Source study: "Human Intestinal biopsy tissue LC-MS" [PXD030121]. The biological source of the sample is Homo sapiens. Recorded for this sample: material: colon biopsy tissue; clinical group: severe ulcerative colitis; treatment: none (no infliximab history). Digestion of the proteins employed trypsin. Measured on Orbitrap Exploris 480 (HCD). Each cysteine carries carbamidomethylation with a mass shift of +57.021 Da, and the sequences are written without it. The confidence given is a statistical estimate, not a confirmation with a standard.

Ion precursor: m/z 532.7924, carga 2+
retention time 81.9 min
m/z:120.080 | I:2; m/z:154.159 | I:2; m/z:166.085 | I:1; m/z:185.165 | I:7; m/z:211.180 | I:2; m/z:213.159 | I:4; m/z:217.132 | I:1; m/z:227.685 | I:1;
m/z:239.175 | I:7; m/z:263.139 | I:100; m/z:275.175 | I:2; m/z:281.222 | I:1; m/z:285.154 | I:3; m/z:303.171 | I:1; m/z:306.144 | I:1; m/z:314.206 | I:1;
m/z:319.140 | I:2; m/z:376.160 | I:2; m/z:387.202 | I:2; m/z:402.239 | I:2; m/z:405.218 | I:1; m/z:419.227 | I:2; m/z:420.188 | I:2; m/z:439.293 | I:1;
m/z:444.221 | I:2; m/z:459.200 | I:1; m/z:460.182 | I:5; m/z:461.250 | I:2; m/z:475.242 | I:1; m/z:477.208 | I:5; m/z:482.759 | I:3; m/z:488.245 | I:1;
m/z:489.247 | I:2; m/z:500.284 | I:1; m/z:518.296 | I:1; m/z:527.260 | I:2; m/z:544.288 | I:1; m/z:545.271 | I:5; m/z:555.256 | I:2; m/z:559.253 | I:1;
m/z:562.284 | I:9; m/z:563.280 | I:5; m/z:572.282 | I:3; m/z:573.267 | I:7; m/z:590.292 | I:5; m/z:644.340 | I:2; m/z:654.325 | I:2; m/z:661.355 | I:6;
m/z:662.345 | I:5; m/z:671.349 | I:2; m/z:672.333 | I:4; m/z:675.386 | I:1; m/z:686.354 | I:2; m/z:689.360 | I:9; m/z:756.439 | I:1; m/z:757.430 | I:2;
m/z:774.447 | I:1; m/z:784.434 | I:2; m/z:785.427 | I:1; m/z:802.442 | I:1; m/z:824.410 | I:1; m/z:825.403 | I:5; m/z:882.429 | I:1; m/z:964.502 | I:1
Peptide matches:
  IVTGFNGIPF (0.99)
Mods: none; Molecular formula: C52H77N11O13; Calculated monoisotopic mass: 1063.5702 Da; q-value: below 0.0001; From protein: Serine/threonine-protein phosphatase 4 regulatory subunit 2 (PPP4R2, Q9NY27); Position in protein: 90-99; Precursor neutral mass: 1063.570 Da; Peptide ends: one end was not made by the enzyme; Residues the ladder does not order: I1-V2, G4-F5, N6-G7
Peak assignments: [(166.085, "y1"), (263.139, "y2"), (213.159, "b2"), (314.206, "b3"), (518.296, "b5"), (689.360, "b7"), (802.442, "b8"), (500.284, "b5-H2O"), (671.349, "b7-H2O"), (672.333, "b7-NH3"), (784.434, "b8-H2O"), (185.165, "a2"), (774.447, "a8"), (285.154, "internal NGI"), (306.144, "internal TGF"), (319.140, "internal GFN"), (376.160, "internal GFNG"), (420.188, "internal TGFN"), (120.080, "immonium F")]